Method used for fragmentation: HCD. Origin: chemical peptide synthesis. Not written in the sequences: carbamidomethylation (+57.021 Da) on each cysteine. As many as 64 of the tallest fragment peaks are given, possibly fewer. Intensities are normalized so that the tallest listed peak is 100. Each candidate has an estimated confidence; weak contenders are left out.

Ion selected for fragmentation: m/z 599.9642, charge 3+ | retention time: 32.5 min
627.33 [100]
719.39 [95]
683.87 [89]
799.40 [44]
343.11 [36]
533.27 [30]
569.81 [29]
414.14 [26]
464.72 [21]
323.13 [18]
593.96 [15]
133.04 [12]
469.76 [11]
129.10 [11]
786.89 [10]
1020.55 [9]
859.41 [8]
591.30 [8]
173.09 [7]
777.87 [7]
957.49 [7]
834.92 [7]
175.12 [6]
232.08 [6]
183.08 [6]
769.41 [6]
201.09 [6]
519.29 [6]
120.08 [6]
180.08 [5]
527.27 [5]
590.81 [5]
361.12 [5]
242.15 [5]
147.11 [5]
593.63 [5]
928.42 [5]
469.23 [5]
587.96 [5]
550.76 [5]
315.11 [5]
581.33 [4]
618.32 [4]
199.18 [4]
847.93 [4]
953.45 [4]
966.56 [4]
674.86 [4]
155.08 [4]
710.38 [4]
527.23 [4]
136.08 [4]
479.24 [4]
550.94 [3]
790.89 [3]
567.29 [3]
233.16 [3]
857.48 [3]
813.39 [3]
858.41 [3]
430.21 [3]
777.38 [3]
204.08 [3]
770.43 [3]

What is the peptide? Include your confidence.
EACALDTVGWVQRHR (99%)

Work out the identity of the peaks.
133.04: immonium C(cam)
173.09: a2
175.12: y1
183.08: b2-H2O
201.09: b2
204.08: int(AC-CO)
232.08: int(AC)
343.11: b3-H2O
361.12: b3
414.14: b4-H2O
469.76: y7 2+
519.29: y8 2+
527.23: b5-H2O
533.27: y13 3+
569.81: y9 2+
593.96: p-H2O 3+
618.32: y10-H2O 2+
627.33: y10 2+
674.86: y11-H2O 2+
683.87: y11 2+
710.38: y12-H2O 2+
719.39: y12 2+
790.89: y13-NH3 2+
799.40: y13 2+
834.92: y14 2+
1020.55: y8-NH3